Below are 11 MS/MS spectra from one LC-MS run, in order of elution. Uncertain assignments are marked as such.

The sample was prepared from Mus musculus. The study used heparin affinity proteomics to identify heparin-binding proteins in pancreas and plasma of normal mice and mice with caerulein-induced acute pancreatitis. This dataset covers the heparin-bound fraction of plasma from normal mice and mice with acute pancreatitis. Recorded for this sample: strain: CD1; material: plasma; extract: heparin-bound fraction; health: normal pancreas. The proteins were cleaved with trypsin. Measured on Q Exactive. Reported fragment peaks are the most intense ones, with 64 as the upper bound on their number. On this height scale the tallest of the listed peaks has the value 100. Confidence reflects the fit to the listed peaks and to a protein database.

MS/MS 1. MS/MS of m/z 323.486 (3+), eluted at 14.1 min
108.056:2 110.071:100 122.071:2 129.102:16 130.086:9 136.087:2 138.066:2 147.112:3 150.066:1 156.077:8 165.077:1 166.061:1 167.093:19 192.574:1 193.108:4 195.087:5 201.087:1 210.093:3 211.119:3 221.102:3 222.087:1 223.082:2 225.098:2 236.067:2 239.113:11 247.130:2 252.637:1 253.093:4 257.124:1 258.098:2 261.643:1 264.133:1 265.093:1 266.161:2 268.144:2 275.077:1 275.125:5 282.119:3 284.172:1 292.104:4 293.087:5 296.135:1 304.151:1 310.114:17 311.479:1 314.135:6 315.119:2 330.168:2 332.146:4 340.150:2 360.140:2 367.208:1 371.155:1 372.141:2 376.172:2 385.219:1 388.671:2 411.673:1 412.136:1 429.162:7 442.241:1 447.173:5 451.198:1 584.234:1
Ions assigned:
147.11: y1 +K
284.17: y2 +H
385.22: y3 +T
261.64: y4++ +H
330.17: y5++ +H
310.11: b2 +[Carbamidomethyl]-DH
447.17: b3 +H
584.23: b4 +H
411.67: b6++ +TH
129.10: y1-H2O
130.09: y1-NH3
266.16: y2-H2O
367.21: y3-H2O
252.64: y4-H2O++
292.10: b2-H2O
429.16: b3-H2O
282.12: a2
211.12: internal-HT-CO
221.10: internal-HT-H2O
239.11: internal-HT
247.13: internal-HH-CO
275.13: internal-HH
376.17: internal-HHT
110.07: imm. H
Candidate sequences:
1. [Carbamidomethyl]-DHHHTHK (possible, 45%)
2. DH[Carbamidomethyl]HHTHK (unlikely, 25%)

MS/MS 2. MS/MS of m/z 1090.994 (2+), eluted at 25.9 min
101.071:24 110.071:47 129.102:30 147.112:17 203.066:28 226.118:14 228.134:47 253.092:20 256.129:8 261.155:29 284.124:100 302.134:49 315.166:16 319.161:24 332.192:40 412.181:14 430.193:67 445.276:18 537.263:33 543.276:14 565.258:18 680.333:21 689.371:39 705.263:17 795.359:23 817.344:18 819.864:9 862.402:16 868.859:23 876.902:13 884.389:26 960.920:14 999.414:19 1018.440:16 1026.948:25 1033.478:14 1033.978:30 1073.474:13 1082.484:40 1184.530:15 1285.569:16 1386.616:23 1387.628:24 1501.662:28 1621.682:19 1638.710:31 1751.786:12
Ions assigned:
147.11: y1 +K
261.16: y2 +N
332.19: y3 +A
445.28: y4 +I
884.39: y7 +C[Carbamidomethyl]QE[Cation:Na]
999.41: y8 +D
1184.53: y10 +GK
1285.57: y11 +T
1386.62: y12 +T
1501.66: y13 +D
1638.71: y14 +H
819.86: y14++
1751.79: y15 +I
1033.48: y18++ +SVQ
203.07: b2 +DS
302.13: b3 +V
430.19: b4 +Q
543.28: b5 +I
680.33: b6 +H
795.36: b7 +D
868.86: b15++
960.92: b17++ +IA
129.10: y1-H2O
315.17: y3-NH3
1621.68: y14-NH3
284.12: b3-H2O
412.18: b4-H2O
1082.48: precursor-NH3++
228.13: internal-VQ
253.09: internal-HD
101.07: imm. Q
110.07: imm. H
1033.98: y18++ iso1
1387.63: y12 iso1
Candidate sequences:
1. DSVQIHDTTGKDC[Carbamidomethyl]QEIANK, carrying a sodium ion in place of a proton (+21.982 Da) at an undetermined site (probable, 90%)

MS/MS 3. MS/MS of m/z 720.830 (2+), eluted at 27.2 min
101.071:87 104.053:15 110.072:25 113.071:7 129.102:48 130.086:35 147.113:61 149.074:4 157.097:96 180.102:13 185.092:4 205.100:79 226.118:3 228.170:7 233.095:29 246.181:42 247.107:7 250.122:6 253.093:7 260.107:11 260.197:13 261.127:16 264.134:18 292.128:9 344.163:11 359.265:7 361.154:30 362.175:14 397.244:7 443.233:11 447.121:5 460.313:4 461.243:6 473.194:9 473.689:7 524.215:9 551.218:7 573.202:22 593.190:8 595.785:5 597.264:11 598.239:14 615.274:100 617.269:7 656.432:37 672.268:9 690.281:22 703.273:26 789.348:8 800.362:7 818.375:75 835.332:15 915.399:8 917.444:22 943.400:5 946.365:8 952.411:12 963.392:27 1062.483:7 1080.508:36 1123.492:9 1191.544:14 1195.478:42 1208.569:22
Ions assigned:
147.11: y1 +K
246.18: y2 +V
818.38: y7
917.44: y8 +V
1080.51: y9 +Y
1208.57: y10 +Q
233.10: b2 +TM
361.15: b3 +Q
524.22: b4 +Y
1195.48: b10
598.24: b10++
129.10: y1-H2O
130.09: y1-NH3
228.17: y2-H2O
800.36: y7-H2O
1191.54: y10-NH3
595.79: y10-H2O++
205.10: a2
260.11: internal-MQ
264.13: internal-QY-CO
292.13: internal-QY
573.20: internal-PNSHD[Cation:Na]
672.27: internal-PNSHD[Cation:Na]V
101.07: imm. Q
104.05: imm. M
110.07: imm. H
Candidate sequences:
1. TMQYVPNSHDVK and a sodium ion in place of a proton (+21.982 Da), position not fixed by the fragments (probable, 90%)

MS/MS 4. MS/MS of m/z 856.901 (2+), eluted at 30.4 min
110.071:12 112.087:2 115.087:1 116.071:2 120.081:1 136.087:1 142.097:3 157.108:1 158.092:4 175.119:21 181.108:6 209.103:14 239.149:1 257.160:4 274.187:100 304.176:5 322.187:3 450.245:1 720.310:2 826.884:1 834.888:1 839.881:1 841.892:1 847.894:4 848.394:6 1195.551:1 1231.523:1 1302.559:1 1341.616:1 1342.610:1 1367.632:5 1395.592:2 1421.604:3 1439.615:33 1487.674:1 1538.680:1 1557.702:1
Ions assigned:
175.12: y1 +R
274.19: y2 +V
209.10: b2 +HA
322.19: b3 +L
450.25: b4 +Q
1439.62: b15
720.31: b15++
1538.68: b16 +V
157.11: y1-H2O
158.09: y1-NH3
257.16: y2-NH3
1487.67: y15-NH3
304.18: b3-H2O
1421.60: b15-H2O
181.11: a2
847.89: precursor-H2O++
848.39: precursor-NH3++
110.07: imm. H
112.09: imm. R-NH3
120.08: imm. F
Candidate sequences:
1. HALQSASAGSGSFTDVR and a sodium ion in place of a proton (+21.982 Da), position not fixed by the fragments (possible, 40%)

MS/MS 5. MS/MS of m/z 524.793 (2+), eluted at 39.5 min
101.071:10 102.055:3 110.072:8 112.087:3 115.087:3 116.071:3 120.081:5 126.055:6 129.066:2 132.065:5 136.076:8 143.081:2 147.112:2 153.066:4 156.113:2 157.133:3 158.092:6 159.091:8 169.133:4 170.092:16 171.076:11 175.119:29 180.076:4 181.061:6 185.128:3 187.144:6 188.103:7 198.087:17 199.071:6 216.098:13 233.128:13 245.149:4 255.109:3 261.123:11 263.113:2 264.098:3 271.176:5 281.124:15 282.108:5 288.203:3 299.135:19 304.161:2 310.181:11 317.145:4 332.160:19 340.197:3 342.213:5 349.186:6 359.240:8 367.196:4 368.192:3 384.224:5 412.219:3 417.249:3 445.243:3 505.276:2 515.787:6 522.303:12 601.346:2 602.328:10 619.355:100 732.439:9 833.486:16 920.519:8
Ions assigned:
175.12: y1 +R
288.20: y2 +L
359.24: y3 +A
522.30: y4 +Y
619.36: y5 +P
310.18: y5++
732.44: y6 +I
833.49: y7 +T
417.25: y7++
920.52: y8 +S
216.10: b2 +QS
317.15: b3 +T
158.09: y1-NH3
271.18: y2-NH3
342.21: y3-NH3
505.28: y4-NH3
602.33: y5-NH3
198.09: b2-H2O
199.07: b2-NH3
299.14: b3-H2O
412.22: b4-H2O
101.07: a1
188.10: a2
515.79: precursor-H2O++
157.13: internal-AL-CO
185.13: internal-AL
233.13: internal-PY-CO
261.12: internal-PY
332.16: internal-PYA
445.24: internal-IPYA
112.09: imm. R-NH3
136.08: imm. Y
Candidate sequences:
1. QSTIPYALR (confident, 99%)
Calculated mass: 1047.5713 Da

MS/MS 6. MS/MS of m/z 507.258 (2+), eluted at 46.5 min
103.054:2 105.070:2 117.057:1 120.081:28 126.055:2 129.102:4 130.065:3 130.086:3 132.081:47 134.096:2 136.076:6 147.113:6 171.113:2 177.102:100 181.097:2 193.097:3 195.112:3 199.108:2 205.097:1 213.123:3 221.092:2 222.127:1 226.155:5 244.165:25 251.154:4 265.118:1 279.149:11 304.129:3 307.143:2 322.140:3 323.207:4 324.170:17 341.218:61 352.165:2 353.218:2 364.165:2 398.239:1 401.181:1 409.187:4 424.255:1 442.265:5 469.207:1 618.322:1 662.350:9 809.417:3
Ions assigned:
147.11: y1 +K
244.17: y2 +P
341.22: y3 +P
442.27: y4 +T
662.35: y6 +GY
809.42: y7 +F
205.10: b1 +[Carbamidomethyl]-F
352.17: b2 +F
409.19: b3 +G
129.10: y1-H2O
130.09: y1-NH3
226.16: y2-H2O
323.21: y3-H2O
424.26: y4-H2O
213.12: y4-NH3++
177.10: a1
324.17: a2
171.11: internal-TP-CO
181.10: internal-TP-H2O
193.10: internal-GY-CO
195.11: internal-PP
199.11: internal-TP
221.09: internal-GY
265.12: internal-YT
304.13: internal-GYT-H2O
322.14: internal-GYT
469.21: internal-FGYT
120.08: imm. F
136.08: imm. Y
Candidate sequences:
1. [Carbamidomethyl]-FFGYTPPK (probable, 90%)
Calculated mass: 1012.5018 Da

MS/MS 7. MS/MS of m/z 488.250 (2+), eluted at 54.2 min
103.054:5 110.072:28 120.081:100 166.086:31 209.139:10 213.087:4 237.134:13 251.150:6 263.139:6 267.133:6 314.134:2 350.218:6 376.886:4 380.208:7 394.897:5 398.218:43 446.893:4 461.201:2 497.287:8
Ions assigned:
166.09: y1 +F
267.13: y2 +T
398.22: b3 +FLH
497.29: b4 +V
461.20: y4-H2O
380.21: b3-H2O
209.14: internal-HV-CO
213.09: internal-PD
237.13: internal-HV
251.15: internal-LH
314.13: internal-PDT
350.22: internal-LHV
110.07: imm. H
120.08: imm. F
Candidate sequences:
1. FLHVPDTF (confident, 98%)
Calculated mass: 974.4862 Da

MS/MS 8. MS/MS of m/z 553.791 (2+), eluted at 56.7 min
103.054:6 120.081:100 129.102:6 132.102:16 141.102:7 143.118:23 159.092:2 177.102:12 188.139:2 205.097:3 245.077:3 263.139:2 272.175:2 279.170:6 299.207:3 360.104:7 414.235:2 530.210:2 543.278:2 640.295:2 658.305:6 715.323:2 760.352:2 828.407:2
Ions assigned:
132.10: y1 +L
279.17: y2 +F
299.21: b2 +[Carbamidomethyl]-LK
414.24: b3 +D
543.28: b4 +E
658.31: b5 +D
828.41: b7 +LG
263.14: b4-H2O++
640.30: b5-H2O
143.12: a1
177.10: internal-GF-CO
205.10: internal-GF
245.08: internal-DE
360.10: internal-DED
120.08: imm. F
Candidate sequences:
1. [Carbamidomethyl]-LKDEDLGFL (likely, 70%)

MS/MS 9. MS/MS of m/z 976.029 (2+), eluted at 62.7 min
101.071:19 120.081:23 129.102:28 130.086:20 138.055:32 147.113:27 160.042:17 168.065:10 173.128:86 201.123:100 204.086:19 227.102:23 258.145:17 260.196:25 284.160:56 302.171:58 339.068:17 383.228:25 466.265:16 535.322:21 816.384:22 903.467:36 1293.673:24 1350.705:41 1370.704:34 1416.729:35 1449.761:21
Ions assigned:
147.11: y1 +K
260.20: y2 +L
535.32: y4 +FQ
1293.67: y12
1350.71: y13 +G
1449.76: y14 +V
201.12: b2 +TV
302.17: b3 +T
1416.73: b15
129.10: y1-H2O
130.09: y1-NH3
284.16: b3-H2O
383.23: b4-H2O
173.13: a2
258.15: internal-TVG
101.07: imm. Q
120.08: imm. F
Candidate sequences:
1. TVTVTVGPAGPTVVDFQLK, carrying a sodium ion in place of a proton (+21.982 Da) at an undetermined site (possible, 40%)

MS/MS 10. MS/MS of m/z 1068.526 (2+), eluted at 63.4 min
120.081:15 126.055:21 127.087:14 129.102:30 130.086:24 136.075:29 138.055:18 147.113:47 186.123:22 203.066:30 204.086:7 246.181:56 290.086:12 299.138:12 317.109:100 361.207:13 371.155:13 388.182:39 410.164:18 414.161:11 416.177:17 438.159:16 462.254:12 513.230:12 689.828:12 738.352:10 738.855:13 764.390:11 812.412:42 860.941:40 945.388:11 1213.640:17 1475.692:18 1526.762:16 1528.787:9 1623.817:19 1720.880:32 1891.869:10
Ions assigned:
147.11: y1 +K
246.18: y2 +V
361.21: y3 +D
462.25: y4 +T
1213.64: y10
1526.76: y13 +PTD
1623.82: y14 +P
812.41: y14++
1720.88: y15 +P
860.94: y15++
203.07: b2 +SD
317.11: b3 +N
416.18: b4 +V
513.23: b5 +P
129.10: y1-H2O
130.09: y1-NH3
388.18: a4
120.08: imm. F
Candidate sequences:
1. SDNVPPPTDLQFVELTDVK plus a sodium ion in place of a proton (+21.982 Da), site not determined (probable, 90%)

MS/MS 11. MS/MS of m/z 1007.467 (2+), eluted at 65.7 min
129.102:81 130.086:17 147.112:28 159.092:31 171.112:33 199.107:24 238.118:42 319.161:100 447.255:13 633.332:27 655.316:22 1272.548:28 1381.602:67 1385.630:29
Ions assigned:
147.11: y1 +K
319.16: y3 +GD
447.26: y4 +K
633.33: y5 +W
1272.55: y10
1385.63: y11 +L
1381.60: b12
129.10: y1-H2O
130.09: y1-NH3
171.11: internal-PT-CO
199.11: internal-PT
159.09: imm. W
Candidate sequences:
1. MGPTELLIEMEDWKGDK plus a sodium ion in place of a proton (+21.982 Da), site not determined (possible, 40%)